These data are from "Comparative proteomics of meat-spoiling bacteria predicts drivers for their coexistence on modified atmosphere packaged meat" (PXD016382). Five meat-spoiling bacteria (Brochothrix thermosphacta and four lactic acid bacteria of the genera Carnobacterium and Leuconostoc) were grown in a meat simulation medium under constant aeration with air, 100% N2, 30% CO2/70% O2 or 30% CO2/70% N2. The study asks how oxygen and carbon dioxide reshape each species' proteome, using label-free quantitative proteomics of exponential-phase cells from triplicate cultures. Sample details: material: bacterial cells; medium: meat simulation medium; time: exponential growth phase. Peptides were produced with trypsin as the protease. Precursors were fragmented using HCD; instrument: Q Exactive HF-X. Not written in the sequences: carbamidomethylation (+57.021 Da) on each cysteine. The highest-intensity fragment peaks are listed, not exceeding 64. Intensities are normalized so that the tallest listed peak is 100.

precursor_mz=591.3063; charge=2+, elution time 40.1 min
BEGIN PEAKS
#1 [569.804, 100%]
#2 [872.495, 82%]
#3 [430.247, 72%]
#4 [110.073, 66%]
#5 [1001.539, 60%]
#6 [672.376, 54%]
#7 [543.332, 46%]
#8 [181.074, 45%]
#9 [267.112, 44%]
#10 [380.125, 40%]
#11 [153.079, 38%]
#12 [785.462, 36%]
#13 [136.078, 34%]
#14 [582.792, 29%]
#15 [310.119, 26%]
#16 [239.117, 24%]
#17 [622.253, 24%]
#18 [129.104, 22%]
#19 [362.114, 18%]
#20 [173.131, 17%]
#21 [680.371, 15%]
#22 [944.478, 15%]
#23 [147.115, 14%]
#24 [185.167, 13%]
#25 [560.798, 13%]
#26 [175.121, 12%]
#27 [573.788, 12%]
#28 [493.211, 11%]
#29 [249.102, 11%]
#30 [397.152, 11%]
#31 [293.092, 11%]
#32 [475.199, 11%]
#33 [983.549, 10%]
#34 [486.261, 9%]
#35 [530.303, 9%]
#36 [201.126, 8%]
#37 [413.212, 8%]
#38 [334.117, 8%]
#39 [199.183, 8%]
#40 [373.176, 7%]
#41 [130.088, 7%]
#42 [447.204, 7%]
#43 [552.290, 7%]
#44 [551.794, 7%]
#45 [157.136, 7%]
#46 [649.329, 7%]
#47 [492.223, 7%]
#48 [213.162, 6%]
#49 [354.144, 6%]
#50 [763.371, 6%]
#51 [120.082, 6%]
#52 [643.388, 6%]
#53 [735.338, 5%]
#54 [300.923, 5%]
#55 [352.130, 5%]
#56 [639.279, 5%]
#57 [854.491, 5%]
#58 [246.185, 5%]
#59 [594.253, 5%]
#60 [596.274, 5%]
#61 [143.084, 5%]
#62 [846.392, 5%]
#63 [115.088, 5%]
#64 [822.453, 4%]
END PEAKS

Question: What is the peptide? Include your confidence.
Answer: [Carbamyl]-HESLELPASR
Confidence: strong, 90%

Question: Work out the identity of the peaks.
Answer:
110.073 imm. H
153.079 a1
173.131 internal SL-CO
175.121 y1
181.074 b1
201.126 internal SL
310.119 b2
397.152 b3
430.247 y4
492.223 b4-H2O
543.332 y5
582.792 parent-NH3++
639.279 b5
672.376 y6
785.462 y7
854.491 y8-H2O
872.495 y8
1001.539 y9